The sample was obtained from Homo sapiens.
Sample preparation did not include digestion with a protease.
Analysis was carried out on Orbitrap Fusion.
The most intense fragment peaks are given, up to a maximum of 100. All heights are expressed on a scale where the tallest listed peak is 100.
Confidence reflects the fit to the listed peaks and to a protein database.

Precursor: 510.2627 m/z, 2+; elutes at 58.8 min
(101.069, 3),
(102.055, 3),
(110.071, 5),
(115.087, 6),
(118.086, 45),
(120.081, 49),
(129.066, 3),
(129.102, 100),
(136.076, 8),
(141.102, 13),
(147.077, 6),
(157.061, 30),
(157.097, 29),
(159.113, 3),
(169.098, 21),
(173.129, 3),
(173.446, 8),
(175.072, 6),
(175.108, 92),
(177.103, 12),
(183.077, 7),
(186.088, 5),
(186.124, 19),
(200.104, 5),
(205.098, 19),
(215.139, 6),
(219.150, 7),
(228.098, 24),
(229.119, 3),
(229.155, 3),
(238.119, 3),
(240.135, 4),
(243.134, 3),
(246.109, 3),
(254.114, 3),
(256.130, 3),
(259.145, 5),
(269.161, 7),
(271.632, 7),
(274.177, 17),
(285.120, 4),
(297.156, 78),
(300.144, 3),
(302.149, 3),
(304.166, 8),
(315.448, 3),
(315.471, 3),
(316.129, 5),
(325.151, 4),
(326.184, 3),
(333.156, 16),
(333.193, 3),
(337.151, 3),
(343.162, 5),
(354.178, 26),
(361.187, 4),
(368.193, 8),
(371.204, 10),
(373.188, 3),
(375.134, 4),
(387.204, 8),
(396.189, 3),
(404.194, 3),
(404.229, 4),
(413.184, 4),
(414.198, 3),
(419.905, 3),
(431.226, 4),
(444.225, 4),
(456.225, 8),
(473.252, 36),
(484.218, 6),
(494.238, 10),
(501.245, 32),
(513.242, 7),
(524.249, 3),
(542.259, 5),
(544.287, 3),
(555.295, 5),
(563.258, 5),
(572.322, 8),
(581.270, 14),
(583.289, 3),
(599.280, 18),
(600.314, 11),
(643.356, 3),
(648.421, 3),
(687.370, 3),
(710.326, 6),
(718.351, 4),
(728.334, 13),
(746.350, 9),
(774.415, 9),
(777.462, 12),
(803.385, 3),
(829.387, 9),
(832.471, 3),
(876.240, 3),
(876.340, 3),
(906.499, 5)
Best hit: SSAPAQGFVGV
Confidence: secure, 99%
Competing matches: none close
PTMs: none
Calculated mass: 1018.5084 Da
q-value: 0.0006
Measured neutral mass: 1018.511 Da
Residues whose order the peaks leave open: none
Ions assigned:
y2	175.108
int. PAQ	297.156
F immonium	120.081
y1	118.086
int. PAQGF	501.245
b2-H2O	157.061
y2-H2O	157.097
int. PAQG	354.178
b3-H2O	228.098
b7	599.280
y3	274.177
int. QGF	333.156
b7-H2O	581.270
b8-H2O	728.334
int. PAQGFV	600.314
b8	746.350
y8	774.415
int. APAQ	368.193
int. GFV	304.166
b2	175.072
a2	147.077
b4	343.162
b6	542.259
a8	718.351
int. GFVG	361.187
int. APA	240.135
b4-H2O	325.151
int. AQGF	404.194
int. SAP-H2O	238.119
b5	414.198
b3	246.109
b5-H2O	396.189
b6-H2O	524.249
int. SAP	256.130